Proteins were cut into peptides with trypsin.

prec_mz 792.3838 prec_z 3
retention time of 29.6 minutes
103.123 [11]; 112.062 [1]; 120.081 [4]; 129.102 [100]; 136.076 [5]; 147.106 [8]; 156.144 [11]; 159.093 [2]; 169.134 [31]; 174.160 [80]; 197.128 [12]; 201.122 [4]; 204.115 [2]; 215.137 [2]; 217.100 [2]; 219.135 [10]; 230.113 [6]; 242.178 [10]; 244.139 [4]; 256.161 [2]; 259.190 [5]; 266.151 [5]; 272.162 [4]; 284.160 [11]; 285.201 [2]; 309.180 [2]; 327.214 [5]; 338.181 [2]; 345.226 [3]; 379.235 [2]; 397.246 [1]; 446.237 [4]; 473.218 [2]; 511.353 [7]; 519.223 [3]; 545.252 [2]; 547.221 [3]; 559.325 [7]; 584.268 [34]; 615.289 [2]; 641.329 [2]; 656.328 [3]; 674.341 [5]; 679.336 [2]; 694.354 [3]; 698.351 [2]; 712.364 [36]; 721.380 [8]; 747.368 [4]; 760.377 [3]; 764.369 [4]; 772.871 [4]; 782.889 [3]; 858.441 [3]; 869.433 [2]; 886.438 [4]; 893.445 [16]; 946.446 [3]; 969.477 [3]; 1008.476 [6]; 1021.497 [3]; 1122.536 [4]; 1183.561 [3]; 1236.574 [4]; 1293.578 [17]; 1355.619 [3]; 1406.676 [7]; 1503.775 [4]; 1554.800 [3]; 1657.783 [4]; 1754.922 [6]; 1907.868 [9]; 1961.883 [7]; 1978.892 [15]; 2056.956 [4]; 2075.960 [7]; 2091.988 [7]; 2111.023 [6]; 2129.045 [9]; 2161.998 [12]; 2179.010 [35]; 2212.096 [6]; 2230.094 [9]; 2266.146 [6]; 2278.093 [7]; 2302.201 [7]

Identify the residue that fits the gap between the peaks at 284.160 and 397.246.
The step is 113.086; leucine or isoleucine (L/I) has residue mass 113.084 and matches it.

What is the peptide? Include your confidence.
PVSIASYNHLGNNDGYNLSSPR
Probability: 0.99

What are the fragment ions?
446.237: y4
559.325: y5
893.445: y8
1008.476: y9
1122.536: y10
1236.574: y11
1293.578: y12
1406.676: y13
1657.783: y15
1907.868: y17
1978.892: y18
2091.988: y19
2179.010: y20
2278.093: y21
197.128: b2
284.160: b3
397.246: b4
969.477: b9
656.328: y6-NH3
1961.883: y18-NH3
2161.998: y20-NH3
266.151: b3-H2O
379.235: b4-H2O
169.134: a2
256.161: a3
272.162: SIA internal
136.076: imm. Y

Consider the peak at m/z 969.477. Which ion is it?
That peak, m/z 969.477, is b9: the first 9 residues (PVSIASYNH), charge 1+.

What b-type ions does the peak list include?
b2, b3, b4 and b9.

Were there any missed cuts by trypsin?
No, none.